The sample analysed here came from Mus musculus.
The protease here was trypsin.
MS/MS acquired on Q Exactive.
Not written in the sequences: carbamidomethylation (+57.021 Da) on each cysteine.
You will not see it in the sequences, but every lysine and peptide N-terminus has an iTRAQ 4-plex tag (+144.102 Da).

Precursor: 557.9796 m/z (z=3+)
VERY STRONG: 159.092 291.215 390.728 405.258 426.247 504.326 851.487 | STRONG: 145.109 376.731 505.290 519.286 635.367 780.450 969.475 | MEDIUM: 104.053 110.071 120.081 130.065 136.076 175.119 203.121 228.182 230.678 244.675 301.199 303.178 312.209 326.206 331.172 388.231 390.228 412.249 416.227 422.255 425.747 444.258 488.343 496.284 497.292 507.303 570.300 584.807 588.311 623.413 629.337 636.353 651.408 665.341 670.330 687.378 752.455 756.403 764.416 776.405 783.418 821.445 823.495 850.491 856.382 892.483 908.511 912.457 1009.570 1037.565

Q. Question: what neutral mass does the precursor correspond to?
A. It comes to 1670.917 Da, via (m/z − 1.00728) × 3.

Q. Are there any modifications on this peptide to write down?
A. No.

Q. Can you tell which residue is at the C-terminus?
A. Lysine (K)

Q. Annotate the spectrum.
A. 291.215 y1, 405.258 y2, 504.326 y3, 635.367 y4, 821.445 y5, 892.483 y6, 488.343 b2, 244.675 b2 2+, 651.408 b3, 326.206 b3 2+, 780.450 b4, 390.728 b4 2+, 851.487 b5, 426.247 b5 2+, 1037.565 b6, 519.286 b6 2+, 584.807 b7 2+, 388.231 y2-NH3, 623.413 a3, 752.455 a4, 823.495 a5, 1009.570 a6, 104.053 imm M, 136.076 imm Y, 159.092 imm W, 145.109 intact tag

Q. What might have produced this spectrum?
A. AKYEAWMVNK
How sure: 99%
Alternative assignments: none

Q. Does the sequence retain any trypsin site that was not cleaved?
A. Yes, 1: after K2.